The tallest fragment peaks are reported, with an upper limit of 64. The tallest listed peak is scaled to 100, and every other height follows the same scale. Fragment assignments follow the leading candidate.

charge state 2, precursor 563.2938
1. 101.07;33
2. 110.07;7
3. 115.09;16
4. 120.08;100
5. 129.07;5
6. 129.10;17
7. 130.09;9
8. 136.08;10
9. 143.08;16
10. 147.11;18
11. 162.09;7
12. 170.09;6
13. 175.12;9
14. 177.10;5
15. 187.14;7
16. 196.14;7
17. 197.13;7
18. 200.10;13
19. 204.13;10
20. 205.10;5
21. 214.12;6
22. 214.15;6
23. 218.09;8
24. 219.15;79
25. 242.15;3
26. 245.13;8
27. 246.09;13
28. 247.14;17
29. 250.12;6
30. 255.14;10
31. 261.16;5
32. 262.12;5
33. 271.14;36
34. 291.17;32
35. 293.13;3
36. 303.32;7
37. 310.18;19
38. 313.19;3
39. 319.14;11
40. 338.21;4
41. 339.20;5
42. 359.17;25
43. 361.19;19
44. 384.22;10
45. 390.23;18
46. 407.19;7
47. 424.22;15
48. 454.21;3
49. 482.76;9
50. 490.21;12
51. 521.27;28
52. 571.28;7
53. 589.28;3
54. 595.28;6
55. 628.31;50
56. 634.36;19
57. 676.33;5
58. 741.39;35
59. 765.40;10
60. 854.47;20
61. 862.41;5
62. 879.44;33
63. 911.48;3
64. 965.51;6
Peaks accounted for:
y(1) 147.11
y(2) 204.13
y(3) 291.17
y(4) 390.23
y(5) 521.27
y(6) 634.36
y(7) 765.40
y(8) 879.44
b(2) 247.14
b(3) 361.19
y(1)-H2O 129.10
y(1)-NH3 130.09
y(8)-NH3 862.41
a(2) 219.15
VN internal 214.12
NM-CO internal 218.09
MI internal 245.13
NM internal 246.09
NMI internal 359.17
NMIM internal 490.21
imm. F 120.08
Putative peptide: FVNMIMVSGK
Chance of being right: 75%
Other possibilities: FVNMLMVSGK 25%
These differ only by I and L, which have the same mass.
Measured neutral mass: 1124.573 Da

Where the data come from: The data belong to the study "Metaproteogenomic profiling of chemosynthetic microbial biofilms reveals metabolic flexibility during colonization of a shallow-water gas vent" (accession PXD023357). Proteins extracted in Laemmli buffer with DTT, sonication, 95 °C, then urea; SDS-PAGE in-gel tryptic digest; label-free nanoLC-MS/MS on C18 with Q Exactive HF, data-dependent top-20 HCD; X!Tandem search against metagenomes. Conditions of this sample: organism: microbial mat metagenome (Epsilon- and Gammaproteobacteria); material: filamentous microbial biofilm; setting: shallow-water marine gas vent, about 3 m depth; extract: total protein, Laemmli buffer and urea, in-gel trypsin digest; method: label-free nanoLC-MS/MS, C18, Q Exactive HF, data-dependent acquisition. Protein digestion was performed with trypsin.